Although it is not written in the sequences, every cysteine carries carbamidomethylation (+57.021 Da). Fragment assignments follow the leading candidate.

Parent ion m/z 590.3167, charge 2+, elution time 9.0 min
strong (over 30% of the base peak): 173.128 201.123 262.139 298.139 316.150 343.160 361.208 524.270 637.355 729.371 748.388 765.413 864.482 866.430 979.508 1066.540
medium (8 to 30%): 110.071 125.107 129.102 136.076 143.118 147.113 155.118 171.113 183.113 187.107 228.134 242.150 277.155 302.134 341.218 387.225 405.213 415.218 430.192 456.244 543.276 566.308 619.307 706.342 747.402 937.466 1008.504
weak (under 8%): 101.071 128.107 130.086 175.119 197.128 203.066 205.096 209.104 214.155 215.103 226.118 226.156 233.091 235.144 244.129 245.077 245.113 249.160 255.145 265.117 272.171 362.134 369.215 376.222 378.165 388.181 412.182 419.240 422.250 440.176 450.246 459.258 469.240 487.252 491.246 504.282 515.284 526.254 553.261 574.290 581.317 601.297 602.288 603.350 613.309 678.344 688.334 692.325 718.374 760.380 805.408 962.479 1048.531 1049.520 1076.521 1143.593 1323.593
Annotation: 147.113 = y1 +K, 262.139 = y2 +D, 361.208 = y3 +V, 524.270 = y4 +Y, 637.355 = y5 +I, 765.413 = y6 +Q, 864.482 = y7 +V, 979.508 = y8 +D, 1066.540 = y9 +S, 201.123 = b2 +LS, 316.150 = b3 +D, 415.218 = b4 +V, 543.276 = b5 +Q, 129.102 = y1-H2O, 130.086 = y1-NH3, 244.129 = y2-H2O, 245.113 = y2-NH3, 747.402 = y6-H2O, 748.388 = y6-NH3, 962.479 = y8-NH3, 1048.531 = y9-H2O, 1049.520 = y9-NH3, 183.113 = b2-H2O, 298.139 = b3-H2O, 526.254 = b5-NH3, 173.128 = a2, 387.225 = a4, 515.284 = a5, 187.107 = int. DV-CO, 203.066 = int. SD, 214.155 = int. QI-CO, 215.103 = int. DV, 228.134 = int. VQ, 242.150 = int. QI, 249.160 = int. IY-CO, 277.155 = int. IY, 302.134 = int. SDV, 341.218 = int. VQI, 343.160 = int. DVQ, 376.222 = int. IYV, 378.165 = int. YVD, 405.213 = int. QIY, 430.192 = int. SDVQ, 456.244 = int. DVQI, 491.246 = int. IYVD, 504.282 = int. VQIY, 101.071 = immonium Q, 136.076 = immonium Y
Peptide call: LSDVQIYVDK
Confidence in the match: 99%
Modified residues: none | Molecular formula: C53H86N12O18 | Theoretical neutral mass: 1178.6183 Da | Observed mass: 1178.619 Da | Order taken from the database: none

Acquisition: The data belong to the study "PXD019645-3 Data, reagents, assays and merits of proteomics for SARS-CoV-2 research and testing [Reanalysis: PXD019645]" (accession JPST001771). The proteins underwent trypsin digestion. The peptides were measured on Orbitrap Fusion Lumos.